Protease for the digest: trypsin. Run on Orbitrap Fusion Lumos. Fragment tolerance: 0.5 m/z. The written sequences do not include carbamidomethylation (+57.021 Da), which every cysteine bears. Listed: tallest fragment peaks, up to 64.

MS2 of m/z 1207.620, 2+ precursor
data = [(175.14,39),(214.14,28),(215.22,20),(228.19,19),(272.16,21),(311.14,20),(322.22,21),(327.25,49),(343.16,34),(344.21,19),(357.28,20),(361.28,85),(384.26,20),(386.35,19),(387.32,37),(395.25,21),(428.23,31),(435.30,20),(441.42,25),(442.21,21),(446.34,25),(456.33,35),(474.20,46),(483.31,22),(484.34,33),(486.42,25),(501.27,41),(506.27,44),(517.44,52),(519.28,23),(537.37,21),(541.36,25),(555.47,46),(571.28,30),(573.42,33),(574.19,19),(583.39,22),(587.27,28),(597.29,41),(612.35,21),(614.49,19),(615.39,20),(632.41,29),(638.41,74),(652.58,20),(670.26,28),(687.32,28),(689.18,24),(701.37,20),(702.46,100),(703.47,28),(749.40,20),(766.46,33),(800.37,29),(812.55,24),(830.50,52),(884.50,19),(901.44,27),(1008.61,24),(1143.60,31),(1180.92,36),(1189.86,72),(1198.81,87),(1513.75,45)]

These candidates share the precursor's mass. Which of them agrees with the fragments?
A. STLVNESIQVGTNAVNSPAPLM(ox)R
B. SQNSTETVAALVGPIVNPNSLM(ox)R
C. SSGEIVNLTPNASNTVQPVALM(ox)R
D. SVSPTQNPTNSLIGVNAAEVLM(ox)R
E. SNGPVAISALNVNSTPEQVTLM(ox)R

Final answer: C, SSGEIVNLTPNASNTVQPVALM(ox)R. Matching b and y ions: 5 for A, 5 for B, 13 for C, 3 for D and 3 for E.

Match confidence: 99%
Peaks accounted for:
- y1 or b2, 175.14
- b3-H2O, 214.14
- y2, 322.22
- b4-H2O, 343.16
- b4, 361.28
- y3, 435.30
- a5, 446.34
- b5-H2O, 456.33
- b5, 474.20
- y4, 506.27
- b6, 573.42
- b7-NH3, 670.26
- b7, 687.32
- y6, 702.46
- y6 M+1, 703.47
- b8, 800.37
- y7-H2O, 812.55
- y7, 830.50
- b9-NH3, 884.50
- b9, 901.44
- precursor-H2O²⁺, 1198.81
- y14, 1513.75